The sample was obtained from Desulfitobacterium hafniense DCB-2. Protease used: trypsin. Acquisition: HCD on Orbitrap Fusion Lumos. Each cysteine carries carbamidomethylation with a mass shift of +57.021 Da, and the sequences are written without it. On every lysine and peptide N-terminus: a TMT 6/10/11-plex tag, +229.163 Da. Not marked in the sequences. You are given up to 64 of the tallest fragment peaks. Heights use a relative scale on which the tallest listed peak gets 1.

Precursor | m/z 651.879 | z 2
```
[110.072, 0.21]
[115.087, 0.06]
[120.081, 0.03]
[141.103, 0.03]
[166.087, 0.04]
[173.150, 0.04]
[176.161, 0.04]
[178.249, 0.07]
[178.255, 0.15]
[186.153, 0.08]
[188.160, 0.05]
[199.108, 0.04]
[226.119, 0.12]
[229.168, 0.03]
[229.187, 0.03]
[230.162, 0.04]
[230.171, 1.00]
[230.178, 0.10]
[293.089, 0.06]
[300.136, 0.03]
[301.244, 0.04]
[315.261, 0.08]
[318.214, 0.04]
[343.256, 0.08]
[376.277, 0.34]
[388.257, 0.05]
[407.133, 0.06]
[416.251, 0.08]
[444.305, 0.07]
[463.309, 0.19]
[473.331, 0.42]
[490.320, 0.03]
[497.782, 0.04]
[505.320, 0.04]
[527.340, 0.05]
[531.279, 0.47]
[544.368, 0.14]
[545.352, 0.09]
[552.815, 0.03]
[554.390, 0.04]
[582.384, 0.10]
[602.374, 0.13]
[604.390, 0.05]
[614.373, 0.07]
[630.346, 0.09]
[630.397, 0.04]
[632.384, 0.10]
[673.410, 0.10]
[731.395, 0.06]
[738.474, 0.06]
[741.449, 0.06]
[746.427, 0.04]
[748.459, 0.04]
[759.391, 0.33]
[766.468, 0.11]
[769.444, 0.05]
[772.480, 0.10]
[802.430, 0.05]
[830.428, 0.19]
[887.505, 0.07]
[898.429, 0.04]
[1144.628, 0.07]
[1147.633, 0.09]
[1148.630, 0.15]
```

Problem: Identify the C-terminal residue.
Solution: Lysine (K)

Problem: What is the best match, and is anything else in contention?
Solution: WDVEAPK (prob. 0.99)

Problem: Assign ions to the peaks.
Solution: 376.277 y1 | 473.331 y2 | 544.368 y3 | 673.410 y4 | 772.480 y5 | 887.505 y6 | 416.251 b1 | 531.279 b2 | 630.346 b3 | 759.391 b4 | 830.428 b5 | 527.340 y3-17 | 388.257 a1 | 731.395 a4 | 802.430 a5 | 230.171 whole tag

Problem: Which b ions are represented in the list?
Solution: b1, b2, b3, b4 and b5.

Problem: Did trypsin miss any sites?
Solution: Zero.